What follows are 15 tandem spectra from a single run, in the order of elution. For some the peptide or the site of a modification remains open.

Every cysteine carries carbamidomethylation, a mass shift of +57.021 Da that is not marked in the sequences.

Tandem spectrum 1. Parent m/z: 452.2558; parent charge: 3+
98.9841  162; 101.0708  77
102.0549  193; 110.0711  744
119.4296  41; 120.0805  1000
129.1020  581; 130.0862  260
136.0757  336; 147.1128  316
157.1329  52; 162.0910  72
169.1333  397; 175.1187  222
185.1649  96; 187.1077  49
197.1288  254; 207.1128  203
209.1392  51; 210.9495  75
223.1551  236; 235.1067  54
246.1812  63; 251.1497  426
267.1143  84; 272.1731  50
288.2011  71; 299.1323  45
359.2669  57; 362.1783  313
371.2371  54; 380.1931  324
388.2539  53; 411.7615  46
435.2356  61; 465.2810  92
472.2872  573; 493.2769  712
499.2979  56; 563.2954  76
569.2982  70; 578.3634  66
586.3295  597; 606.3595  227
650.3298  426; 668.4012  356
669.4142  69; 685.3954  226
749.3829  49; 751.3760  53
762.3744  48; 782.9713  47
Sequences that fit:
1. HIEIIVSQM[Oxidation]LR [firm, 99%]
Mods: oxidation on M9
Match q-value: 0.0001
Organism: Helicobacter pylori
Stretches of unproven order: H1-I2
Peak labels: 101.07: imm. Q, 102.05: imm. E, 110.07: imm. H, 175.12: y1, 223.16: a2, 251.15: b2, 288.20: y2, 362.18: b3-18, 371.24: y3-64, 380.19: b3, 435.24: y3, 465.28: a4, 493.28: b4, 499.30: y4-64, 563.30: y4, 578.36: a5, 586.33: y5-64, 606.36: b5, 650.33: y5, 685.40: y6-64, 749.38: y6

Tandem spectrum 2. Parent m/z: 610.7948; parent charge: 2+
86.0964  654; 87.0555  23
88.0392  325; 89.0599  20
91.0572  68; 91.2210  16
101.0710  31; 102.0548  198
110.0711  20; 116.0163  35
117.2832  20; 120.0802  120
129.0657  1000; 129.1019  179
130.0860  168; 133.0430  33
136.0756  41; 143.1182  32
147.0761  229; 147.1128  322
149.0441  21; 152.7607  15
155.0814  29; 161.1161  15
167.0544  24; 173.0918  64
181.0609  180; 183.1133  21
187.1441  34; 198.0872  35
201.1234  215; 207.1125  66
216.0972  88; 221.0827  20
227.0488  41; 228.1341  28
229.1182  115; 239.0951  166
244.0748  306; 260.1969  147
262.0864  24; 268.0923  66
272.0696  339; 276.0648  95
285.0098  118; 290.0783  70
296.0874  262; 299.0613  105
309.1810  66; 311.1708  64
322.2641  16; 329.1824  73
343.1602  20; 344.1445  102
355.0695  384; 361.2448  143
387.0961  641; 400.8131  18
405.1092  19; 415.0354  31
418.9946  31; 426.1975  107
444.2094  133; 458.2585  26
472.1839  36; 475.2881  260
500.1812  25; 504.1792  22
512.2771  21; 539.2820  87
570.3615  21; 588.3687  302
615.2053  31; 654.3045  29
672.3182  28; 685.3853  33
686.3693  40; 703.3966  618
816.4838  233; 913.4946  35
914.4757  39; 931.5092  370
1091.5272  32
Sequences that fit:
1. ECDLDLNTIK [firm, 99%]
Mods: only the fixed ones
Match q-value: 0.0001
Organism: Helicobacter pylori
Stretches of unproven order: none
Peak labels: 86.10: imm. L/I, 87.06: imm. N, 88.04: imm. D, 102.05: a1, 129.10: y1-18, 130.09: y1-17, 133.04: imm. C(cam), 147.11: y1, 198.09: internal-NT-18, 201.12: internal-DL-28, 216.10: internal-NT, 228.13: internal-LN, 229.12: internal-DL, 260.20: y2, 262.09: a2, 272.07: b2-18, 276.06: internal-CD, 290.08: b2, 311.17: internal-LNT-18, 329.18: internal-LNT, 343.16: internal-DLN, 344.14: internal-DLD, 361.24: y3, 387.10: b3-18, 405.11: b3, 444.21: internal-DLNT, 458.26: y4-17, 475.29: y4, 500.18: b4-18, 504.18: internal-CDLD, 570.36: y5-18, 588.37: y5, 615.21: b5-18, 685.39: y6-18, 686.37: y6-17, 703.40: y6, 816.48: y7, 913.49: y8-18, 914.48: y8-17, 931.51: y8, 1091.53: y9

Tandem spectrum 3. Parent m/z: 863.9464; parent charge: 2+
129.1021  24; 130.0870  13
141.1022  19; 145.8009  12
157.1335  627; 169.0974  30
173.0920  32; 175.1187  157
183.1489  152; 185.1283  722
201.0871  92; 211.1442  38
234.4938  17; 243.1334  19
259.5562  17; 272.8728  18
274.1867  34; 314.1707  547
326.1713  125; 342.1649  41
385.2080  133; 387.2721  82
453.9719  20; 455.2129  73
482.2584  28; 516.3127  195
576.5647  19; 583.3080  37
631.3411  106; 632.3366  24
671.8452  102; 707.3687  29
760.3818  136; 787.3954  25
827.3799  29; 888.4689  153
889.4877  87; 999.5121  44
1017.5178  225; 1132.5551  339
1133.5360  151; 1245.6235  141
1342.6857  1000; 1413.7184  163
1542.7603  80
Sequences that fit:
1. ALEAPIDEKEDELVR [firm, 99%]
Mods: none
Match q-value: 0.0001
Organism: Helicobacter pylori
Stretches of unproven order: A1-L2
Peak labels: 141.10: internal-AP-28, 157.13: a2, 169.10: internal-AP, 173.09: internal-EA-28, 175.12: y1, 183.15: internal-PI-28, 185.13: b2, 201.09: internal-EA, 211.14: internal-PI, 243.13: internal-LE, 274.19: y2, 314.17: b3, 326.17: internal-PID, 385.21: b4, 387.27: y3, 455.21: internal-PIDE, 482.26: b5, 516.31: y4, 583.31: internal-PIDEK, 631.34: y5, 671.85: y11^2, 707.37: y12^2, 760.38: y6, 888.47: y7, 999.51: y8-18, 1017.52: y8, 1132.56: y9, 1245.62: y10, 1342.69: y11, 1413.72: y12, 1542.76: y13

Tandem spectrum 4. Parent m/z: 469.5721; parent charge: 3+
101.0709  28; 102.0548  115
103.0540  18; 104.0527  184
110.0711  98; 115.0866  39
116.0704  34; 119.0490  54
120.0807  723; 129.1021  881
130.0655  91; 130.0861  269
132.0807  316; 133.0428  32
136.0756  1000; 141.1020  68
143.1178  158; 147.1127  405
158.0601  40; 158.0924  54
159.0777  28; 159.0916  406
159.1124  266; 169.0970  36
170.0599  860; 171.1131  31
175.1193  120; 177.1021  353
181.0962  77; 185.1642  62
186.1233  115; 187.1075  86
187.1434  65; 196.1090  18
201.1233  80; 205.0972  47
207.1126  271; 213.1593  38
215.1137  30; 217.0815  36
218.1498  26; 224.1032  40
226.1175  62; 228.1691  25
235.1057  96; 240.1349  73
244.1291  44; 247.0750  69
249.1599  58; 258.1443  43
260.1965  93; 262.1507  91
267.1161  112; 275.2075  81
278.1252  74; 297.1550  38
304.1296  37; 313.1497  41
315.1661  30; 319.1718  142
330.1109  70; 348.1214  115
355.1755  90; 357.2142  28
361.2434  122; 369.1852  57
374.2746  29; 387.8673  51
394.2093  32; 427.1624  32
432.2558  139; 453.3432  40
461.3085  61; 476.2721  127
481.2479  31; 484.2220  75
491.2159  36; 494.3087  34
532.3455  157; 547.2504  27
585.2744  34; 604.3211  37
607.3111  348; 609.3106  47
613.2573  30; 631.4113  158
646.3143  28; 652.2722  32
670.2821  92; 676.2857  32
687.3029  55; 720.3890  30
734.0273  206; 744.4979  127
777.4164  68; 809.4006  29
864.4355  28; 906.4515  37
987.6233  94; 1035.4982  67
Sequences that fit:
1. WGKEEGIMDTIK [firm, 99%]
Mods: none
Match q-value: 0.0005
Stretches of unproven order: W1-K3
Peak labels: 102.05: imm. E, 104.05: imm. M, 129.10: y1-18, 130.09: y1-17, 147.11: y1, 159.09: imm. W, 260.20: y2, 297.16: internal-GKE-18, 315.17: internal-GKE, 330.11: internal-MDT-18, 348.12: internal-MDT, 355.18: b3-17, 361.24: y3, 476.27: y4, 484.22: b4-17, 607.31: y5, 613.26: b5-17, 670.28: b6-17, 687.30: b6, 720.39: y6, 777.42: y7, 906.45: y8, 1035.50: y9
Likely also present: YASVGSVIVASVKK, 3+, precursor 469.94. Ions: 235.11: b2, 275.21: y2, 374.27: y3, 461.31: y4, 532.35: y5, 631.41: y6, 744.50: y7, 987.62: y10

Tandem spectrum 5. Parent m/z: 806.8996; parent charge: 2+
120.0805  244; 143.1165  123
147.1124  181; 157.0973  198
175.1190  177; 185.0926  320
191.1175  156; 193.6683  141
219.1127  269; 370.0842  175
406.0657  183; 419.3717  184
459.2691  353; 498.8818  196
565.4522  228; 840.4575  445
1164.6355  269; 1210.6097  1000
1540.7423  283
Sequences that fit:
1. FAPSPTGDMHIGNLR [good, 90%]
Mods: none
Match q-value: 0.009
Organism: Helicobacter pylori
Stretches of unproven order: F1-A2, P3-S4, P5-D8, M9-I11, G12-L14
Peak labels: 120.08: imm. F, 157.10: internal-PS-28, 175.12: y1, 185.09: internal-PS, 191.12: a2, 219.11: b2, 459.27: y4, 840.46: y7, 1210.61: y11

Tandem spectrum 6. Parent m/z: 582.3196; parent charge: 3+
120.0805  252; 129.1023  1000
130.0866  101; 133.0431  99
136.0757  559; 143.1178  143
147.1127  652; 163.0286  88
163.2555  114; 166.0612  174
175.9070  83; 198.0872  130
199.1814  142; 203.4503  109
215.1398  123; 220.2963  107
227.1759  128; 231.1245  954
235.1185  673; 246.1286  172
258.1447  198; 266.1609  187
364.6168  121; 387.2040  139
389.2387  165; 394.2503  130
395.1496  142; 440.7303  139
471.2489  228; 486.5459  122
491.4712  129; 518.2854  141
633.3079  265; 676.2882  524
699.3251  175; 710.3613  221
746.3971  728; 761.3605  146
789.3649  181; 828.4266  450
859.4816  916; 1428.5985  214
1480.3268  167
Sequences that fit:
1. KHPHCLLLLDEIEK [firm, 99%]
Mods: only the fixed ones
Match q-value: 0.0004
Stretches of unproven order: K1-H2, P3-L6, I12-E13
Peak labels: 129.10: y1-18, 130.09: y1-17, 133.04: imm. C(cam), 147.11: y1, 258.14: y2-18, 266.16: b2, 387.20: b6^2, 389.24: y3, 395.15: internal-PHC, 471.25: internal-LLDE, 518.29: y4, 633.31: y5, 746.40: y6, 859.48: y7

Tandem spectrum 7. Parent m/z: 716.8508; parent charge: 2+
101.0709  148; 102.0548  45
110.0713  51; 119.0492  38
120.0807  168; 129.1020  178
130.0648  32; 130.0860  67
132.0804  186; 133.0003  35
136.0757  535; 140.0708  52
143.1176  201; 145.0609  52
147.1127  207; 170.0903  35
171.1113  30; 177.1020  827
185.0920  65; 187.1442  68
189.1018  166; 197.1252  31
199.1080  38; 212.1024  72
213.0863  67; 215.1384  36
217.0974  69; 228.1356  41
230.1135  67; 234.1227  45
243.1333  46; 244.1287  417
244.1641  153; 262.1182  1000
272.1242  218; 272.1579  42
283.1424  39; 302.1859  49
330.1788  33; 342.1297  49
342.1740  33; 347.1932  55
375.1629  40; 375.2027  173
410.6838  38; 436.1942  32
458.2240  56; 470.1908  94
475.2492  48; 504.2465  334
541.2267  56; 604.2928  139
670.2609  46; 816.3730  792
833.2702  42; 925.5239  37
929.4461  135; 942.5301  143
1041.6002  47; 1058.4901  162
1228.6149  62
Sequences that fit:
1. FNIEIPDEQAEK [firm, 99%]
Mods: none
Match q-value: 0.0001
Organism: Helicobacter pylori
Stretches of unproven order: F1-N2, P6-D7, A10-E11
Peak labels: 101.07: imm. Q, 102.05: imm. E, 120.08: imm. F, 129.10: y1-18, 130.09: y1-17, 147.11: y1, 185.09: internal-PD-28, 213.09: internal-PD, 215.14: internal-IE-28, 228.14: internal-NI, 234.12: a2, 243.13: internal-IE, 262.12: b2, 342.13: internal-PDE, 347.19: y3, 375.20: b3, 458.22: y4-17, 470.19: internal-PDEQ, 475.25: y4, 504.25: b4, 541.23: internal-PDEQA, 604.29: y5, 816.37: y7, 929.45: y8, 1058.49: y9

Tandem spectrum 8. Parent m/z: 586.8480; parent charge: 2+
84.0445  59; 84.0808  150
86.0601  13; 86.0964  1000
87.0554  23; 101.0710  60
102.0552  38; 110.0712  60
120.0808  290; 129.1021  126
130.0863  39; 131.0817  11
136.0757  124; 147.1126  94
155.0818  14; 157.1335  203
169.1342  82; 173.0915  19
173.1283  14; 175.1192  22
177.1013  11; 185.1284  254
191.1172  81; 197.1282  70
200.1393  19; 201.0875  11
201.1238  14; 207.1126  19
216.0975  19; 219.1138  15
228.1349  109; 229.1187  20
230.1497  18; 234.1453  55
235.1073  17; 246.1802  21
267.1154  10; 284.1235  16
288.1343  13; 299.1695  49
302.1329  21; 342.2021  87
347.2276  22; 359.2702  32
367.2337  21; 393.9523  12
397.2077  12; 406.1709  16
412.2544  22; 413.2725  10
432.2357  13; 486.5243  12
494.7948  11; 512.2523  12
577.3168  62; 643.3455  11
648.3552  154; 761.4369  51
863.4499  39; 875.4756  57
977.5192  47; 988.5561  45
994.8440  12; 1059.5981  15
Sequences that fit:
1. IALNIATELSK [firm, 99%]
Mods: none
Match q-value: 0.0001
Stretches of unproven order: T7-E8
Peak labels: 84.04: imm. E-18, 84.08: imm. K-17, 86.10: imm. L/I, 87.06: imm. N, 102.06: imm. E, 129.10: y1-18, 130.09: y1-17, 147.11: y1, 155.08: internal-AT-18, 157.13: a2, 173.09: internal-AT, 173.13: internal-LS-28, 185.13: b2, 200.14: internal-LN-28, 201.12: internal-LS, 228.13: internal-LN, 234.15: y2, 284.12: internal-ATE-18, 299.17: internal-ALN, 302.13: internal-ATE, 347.23: y3, 412.25: b4, 577.32: y5, 648.36: y6, 761.44: y7, 875.48: y8, 988.56: y9, 1059.60: y10

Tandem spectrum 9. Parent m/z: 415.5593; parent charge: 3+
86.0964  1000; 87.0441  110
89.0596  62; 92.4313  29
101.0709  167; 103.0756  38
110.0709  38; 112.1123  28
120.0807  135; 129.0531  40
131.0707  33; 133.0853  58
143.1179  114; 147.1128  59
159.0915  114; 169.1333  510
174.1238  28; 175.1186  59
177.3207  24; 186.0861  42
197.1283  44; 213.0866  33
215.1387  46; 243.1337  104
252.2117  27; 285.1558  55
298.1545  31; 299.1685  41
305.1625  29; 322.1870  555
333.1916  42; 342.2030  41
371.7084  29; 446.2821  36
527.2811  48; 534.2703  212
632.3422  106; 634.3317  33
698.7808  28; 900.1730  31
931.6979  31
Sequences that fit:
1. LEVGQLAPDFR [firm, 99%]
Mods: none
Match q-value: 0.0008
Organism: Helicobacter pylori
Stretches of unproven order: L1-E2, G4-Q5, L6-A7, P8-D9
Peak labels: 86.10: imm. L/I, 101.07: imm. Q, 120.08: imm. F, 175.12: y1, 186.09: internal-GQ, 213.09: internal-PD, 215.14: a2, 243.13: b2, 285.16: internal-VGQ, 299.17: internal-GQL, 305.16: y2-17, 322.19: y2, 342.20: b3, 527.28: b5, 534.27: y4

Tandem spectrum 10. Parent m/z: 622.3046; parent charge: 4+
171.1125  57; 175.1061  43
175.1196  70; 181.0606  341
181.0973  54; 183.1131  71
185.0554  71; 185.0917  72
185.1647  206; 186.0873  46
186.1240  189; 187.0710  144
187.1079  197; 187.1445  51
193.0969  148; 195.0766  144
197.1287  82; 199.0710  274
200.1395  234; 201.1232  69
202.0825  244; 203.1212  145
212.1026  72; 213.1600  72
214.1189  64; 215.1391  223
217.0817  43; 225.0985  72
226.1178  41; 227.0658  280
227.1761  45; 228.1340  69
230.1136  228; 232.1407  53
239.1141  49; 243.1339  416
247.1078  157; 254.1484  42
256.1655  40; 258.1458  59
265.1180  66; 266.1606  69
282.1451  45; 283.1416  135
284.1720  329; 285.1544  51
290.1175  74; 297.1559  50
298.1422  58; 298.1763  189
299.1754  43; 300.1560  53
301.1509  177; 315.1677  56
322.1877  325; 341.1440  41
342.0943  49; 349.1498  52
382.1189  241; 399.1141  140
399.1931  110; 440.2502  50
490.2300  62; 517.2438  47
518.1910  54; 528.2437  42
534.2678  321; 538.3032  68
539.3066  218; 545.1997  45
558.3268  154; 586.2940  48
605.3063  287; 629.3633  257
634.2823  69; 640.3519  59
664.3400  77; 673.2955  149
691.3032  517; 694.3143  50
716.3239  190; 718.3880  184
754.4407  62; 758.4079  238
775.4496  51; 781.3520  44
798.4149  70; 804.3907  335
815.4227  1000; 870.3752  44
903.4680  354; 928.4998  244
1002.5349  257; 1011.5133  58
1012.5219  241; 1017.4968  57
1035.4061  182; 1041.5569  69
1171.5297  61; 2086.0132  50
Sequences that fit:
1. VSNLSAMLSHNESVNVIYEDHK [good, 90%]
Mods: none
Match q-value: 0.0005
Stretches of unproven order: V1-S2, L4-S9, H10-V14, N15-V16, H21-K22
Peak labels: 187.11: b2, 266.16: y2-18, 283.14: b3-18, 284.17: y2, 301.15: b3, 399.19: y3, 528.24: y4, 673.30: y5-18, 691.30: y5, 798.41: b8-18, 804.39: y6, 903.47: b9, 1017.50: y8
Likely also present: LEVGQLAPDFR, 2+, precursor 622.84. Ions: 175.12: y1, 243.13: b2, 322.19: y2, 534.27: y4, 605.31: y5, 718.39: y6, 1002.53: y9

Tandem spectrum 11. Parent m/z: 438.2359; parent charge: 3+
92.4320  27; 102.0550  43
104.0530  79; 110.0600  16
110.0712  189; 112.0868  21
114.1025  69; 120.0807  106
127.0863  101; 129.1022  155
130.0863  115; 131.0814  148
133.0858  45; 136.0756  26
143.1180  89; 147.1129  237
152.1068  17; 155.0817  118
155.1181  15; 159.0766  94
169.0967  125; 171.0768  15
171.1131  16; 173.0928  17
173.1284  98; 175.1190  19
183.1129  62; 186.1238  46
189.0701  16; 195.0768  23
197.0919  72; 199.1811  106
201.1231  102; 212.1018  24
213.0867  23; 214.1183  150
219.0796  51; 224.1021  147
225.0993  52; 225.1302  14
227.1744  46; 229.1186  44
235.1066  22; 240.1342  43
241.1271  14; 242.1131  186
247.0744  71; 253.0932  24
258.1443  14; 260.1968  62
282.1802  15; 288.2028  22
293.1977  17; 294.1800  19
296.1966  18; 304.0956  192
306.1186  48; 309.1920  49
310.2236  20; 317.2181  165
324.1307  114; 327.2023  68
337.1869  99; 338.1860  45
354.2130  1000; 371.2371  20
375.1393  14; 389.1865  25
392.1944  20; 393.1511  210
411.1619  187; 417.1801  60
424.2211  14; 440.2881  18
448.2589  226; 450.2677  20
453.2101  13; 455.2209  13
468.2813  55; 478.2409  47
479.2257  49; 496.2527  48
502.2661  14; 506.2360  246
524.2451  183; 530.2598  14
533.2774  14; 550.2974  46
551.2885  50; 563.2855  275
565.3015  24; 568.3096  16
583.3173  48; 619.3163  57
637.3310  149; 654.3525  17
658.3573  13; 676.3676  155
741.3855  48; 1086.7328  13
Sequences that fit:
1. ADHSILLDMGIK [firm, 99%]
Mods: none
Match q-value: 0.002
Stretches of unproven order: A1-H3
Peak labels: 104.05: imm. M, 110.07: imm. H, 129.10: y1-18, 130.09: y1-17, 147.11: y1, 159.08: a2, 260.20: y2, 304.10: internal-DMG, 306.12: b3-18, 317.22: y3, 324.13: b3, 393.15: b4-18, 411.16: b4, 417.18: internal-LDMG, 424.22: b8-18^2, 448.26: y4, 453.21: internal-DHSI, 496.25: a5, 506.24: b5-18, 524.25: b5, 563.29: y5, 619.32: b6-18, 637.33: b6, 658.36: y6-18, 676.37: y6

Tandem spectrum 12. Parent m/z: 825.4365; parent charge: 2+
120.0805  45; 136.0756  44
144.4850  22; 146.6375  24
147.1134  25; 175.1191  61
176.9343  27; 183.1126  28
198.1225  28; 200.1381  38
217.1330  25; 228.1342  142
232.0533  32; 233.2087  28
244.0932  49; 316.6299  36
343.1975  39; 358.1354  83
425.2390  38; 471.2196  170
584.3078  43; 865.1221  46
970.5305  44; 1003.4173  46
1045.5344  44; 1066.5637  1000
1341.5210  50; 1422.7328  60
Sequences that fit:
1. INENLPYAQATFLR [tentative, 45%]
2. INENIPYAQATFLR [tentative, 45%]
These differ only by I and L, which have the same mass.
Peak labels (top candidate): 120.08: imm. F, 136.08: imm. Y, 175.12: y1, 200.14: a2, 228.13: b2, 244.09: internal-NE, 358.14: internal-NEN, 471.22: b4, 584.31: b5, 1066.56: y9, 1422.73: y12

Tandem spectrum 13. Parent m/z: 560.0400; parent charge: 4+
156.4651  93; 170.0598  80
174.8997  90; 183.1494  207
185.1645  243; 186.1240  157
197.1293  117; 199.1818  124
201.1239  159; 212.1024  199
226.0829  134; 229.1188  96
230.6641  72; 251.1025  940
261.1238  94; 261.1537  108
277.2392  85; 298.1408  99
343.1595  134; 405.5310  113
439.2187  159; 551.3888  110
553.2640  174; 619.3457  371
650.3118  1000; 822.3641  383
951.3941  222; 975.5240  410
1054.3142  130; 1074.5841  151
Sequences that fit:
1. KVVYEIENVLVEGDPNYEK [good, 90%]
Mods: none
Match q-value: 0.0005
Organism: Helicobacter pylori
Stretches of unproven order: K1-E5, I6-N8, L10-V11, G13-D14, Y17-K19
Peak labels: 201.12: internal-VE-28, 212.10: internal-PN, 229.12: internal-VE, 343.16: internal-ENV, 439.22: y3, 553.26: y4, 619.35: b5, 650.31: y5, 822.36: y7, 951.39: y8, 975.52: b8, 1074.58: b9

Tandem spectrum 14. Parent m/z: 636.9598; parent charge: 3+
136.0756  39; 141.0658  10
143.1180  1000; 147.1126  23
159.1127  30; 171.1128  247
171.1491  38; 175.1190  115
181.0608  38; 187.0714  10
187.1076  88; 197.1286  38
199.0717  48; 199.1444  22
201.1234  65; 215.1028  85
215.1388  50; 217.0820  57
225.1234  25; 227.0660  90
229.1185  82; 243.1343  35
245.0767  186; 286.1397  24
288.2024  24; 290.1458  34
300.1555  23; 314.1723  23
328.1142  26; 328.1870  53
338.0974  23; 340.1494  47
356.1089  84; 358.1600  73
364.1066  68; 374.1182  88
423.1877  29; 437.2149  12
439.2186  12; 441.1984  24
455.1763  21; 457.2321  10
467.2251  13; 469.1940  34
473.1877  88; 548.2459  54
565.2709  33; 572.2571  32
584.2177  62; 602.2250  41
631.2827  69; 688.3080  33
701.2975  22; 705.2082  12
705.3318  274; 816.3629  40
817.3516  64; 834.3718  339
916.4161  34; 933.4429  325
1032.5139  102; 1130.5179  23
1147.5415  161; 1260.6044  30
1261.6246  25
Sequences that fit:
1. QGGYMPVPPTDTMMDIR [tentative, 60%]
Peak labels: 136.08: imm. Y, 175.12: y1, 288.20: y2, 441.20: y7^2, 631.28: p-17^3

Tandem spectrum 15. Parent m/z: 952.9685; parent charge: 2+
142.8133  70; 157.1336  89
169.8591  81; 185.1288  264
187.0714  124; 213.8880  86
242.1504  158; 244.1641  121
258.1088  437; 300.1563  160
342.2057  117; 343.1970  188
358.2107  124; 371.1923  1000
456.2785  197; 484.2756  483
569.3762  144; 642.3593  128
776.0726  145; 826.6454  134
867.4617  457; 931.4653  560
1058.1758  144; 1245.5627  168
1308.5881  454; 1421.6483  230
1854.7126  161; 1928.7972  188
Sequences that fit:
1. IAGEITDFDPIEVM[Oxidation]NPK [good, 90%]
Mods: oxidation on M14
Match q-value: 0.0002
Organism: Helicobacter pylori
Stretches of unproven order: I1-A2, T6-M14, P16-K17
Peak labels: 157.13: a2, 185.13: b2, 242.15: b3, 244.16: y2, 258.11: internal-AGE, 300.16: internal-GEI, 343.20: a4, 358.21: y3, 371.19: b4, 456.28: a5, 484.28: b5, 1421.65: y12

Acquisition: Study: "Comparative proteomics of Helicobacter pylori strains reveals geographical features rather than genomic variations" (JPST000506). Sample conditions: organism: Helicobacter pylori. Enzyme used for proteolysis: trypsin.